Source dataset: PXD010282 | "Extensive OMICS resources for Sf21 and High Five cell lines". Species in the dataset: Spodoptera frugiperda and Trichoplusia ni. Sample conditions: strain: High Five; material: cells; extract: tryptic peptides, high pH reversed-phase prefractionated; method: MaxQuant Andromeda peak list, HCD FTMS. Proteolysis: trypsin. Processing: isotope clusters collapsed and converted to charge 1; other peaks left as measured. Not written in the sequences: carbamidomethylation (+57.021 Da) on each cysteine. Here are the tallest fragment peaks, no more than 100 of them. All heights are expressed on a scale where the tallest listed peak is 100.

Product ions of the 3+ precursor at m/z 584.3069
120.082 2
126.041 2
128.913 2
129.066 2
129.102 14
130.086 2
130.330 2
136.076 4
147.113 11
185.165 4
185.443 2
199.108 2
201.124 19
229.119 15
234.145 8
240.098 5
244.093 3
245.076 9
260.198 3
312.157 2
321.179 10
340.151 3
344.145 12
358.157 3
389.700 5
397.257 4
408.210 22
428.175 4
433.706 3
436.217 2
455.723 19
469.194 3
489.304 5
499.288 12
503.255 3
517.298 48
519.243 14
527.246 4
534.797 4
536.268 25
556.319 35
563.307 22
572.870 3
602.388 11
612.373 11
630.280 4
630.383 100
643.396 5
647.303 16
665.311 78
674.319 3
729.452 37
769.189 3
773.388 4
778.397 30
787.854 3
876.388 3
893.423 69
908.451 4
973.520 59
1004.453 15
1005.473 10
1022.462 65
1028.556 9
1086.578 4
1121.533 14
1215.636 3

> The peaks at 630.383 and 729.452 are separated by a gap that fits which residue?
The step is 99.069; valine (V) has residue mass 99.068 and matches it.

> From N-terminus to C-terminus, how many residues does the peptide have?
Length: 16 residues.

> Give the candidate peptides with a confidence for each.
KTSSIIVEDIEQSSSK
Assignment confidence: 99%
Other contenders: none found

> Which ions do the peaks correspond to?
b(6) 630.383
y(6) 665.311
y(8) 893.423
y(9) 1022.462
b(9) 973.520
b(5) 517.298
b(7) 729.452
y(7) 778.397
y(5) 536.268
y(4) 408.210
int(SI) 201.124
y(6)-H2O 647.303
int(VE) 229.119
y(9)-H2O 1004.453
y(10) 1121.533
y(1)-H2O 129.102
y(5)-NH3 519.243
b(5)-H2O 499.288
int(VED) 344.145
a(6) 602.388
b(6)-H2O 612.373
y(1) 147.113
y(3) 321.179
int(ED) 245.076
y(2) 234.145
a(5) 489.304
y(7)^2 389.700
b(10)-H2O^2 534.797
y(8)-NH3 876.388
y(1)-NH3 130.086

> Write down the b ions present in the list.
b5, b6, b7 and b9.

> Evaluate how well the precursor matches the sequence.
Computed m/z 584.3072, giving -0.4 ppm error.

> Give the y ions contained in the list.
y1, y2, y3, y4, y5, y6, y7, y8, y9 and y10.